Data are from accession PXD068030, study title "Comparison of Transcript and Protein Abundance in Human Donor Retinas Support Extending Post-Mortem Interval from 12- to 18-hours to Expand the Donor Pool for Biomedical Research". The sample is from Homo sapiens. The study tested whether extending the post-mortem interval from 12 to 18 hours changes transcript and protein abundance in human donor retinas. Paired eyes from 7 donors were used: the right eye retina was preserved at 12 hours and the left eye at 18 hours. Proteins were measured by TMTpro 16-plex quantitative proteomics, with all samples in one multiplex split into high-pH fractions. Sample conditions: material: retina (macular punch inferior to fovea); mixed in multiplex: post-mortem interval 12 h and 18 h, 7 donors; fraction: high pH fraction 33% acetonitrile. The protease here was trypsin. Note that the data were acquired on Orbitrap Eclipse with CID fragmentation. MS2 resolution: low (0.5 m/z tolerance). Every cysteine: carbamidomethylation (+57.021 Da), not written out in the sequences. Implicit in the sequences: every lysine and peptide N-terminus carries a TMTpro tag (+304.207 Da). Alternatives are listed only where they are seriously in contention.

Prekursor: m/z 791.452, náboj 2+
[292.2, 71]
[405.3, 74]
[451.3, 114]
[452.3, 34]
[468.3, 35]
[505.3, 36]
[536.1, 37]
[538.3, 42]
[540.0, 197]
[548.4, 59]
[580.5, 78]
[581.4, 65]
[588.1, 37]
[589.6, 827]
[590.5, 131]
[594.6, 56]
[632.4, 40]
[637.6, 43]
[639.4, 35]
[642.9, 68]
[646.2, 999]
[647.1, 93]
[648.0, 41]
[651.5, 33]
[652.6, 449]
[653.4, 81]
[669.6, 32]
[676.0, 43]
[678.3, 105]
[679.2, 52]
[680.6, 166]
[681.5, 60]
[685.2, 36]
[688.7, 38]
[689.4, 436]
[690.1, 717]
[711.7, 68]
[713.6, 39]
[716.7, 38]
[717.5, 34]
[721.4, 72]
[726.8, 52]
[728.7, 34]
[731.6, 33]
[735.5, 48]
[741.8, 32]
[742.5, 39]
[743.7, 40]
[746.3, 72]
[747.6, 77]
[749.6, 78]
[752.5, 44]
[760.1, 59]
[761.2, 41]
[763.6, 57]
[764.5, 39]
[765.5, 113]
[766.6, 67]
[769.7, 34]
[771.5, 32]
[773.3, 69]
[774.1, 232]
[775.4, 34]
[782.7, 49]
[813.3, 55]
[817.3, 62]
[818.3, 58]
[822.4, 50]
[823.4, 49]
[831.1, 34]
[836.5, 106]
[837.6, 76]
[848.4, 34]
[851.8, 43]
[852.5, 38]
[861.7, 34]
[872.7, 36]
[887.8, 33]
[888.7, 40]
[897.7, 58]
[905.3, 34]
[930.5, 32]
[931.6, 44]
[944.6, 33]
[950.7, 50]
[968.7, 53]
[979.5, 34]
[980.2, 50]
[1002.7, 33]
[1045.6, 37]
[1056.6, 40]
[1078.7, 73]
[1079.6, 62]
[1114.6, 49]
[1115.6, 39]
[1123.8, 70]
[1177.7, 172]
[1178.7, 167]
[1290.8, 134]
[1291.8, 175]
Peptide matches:
1) YLALANQVLSW (prob. 90%)
Modified residues: only the fixed ones; Molecular formula: C69[13C]7H117N15[15N]2O19; Bond coverage: 9 of 10; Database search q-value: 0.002; From protein: Exportin-4 (XPO4, Q9C0E2); Taxon: Homo sapiens; Measured neutral mass: 1580.889 Da
Ion assignments: 652.6 = b3, 1177.7 = b8, 1290.8 = b9, 765.5 = b4, 836.5 = b5, 653.4 = b3 M+1, 747.6 = b4-H2O, 405.3 = y3, 1078.7 = b7, 746.3 = y6, 292.2 = y2, 766.6 = b4 M+1, 581.4 = b2, 1079.6 = b7 M+1, 950.7 = b6, 1114.6 = y10, 632.4 = y5, 1115.6 = y10 M+1, 468.3 = b1, 930.5 = y8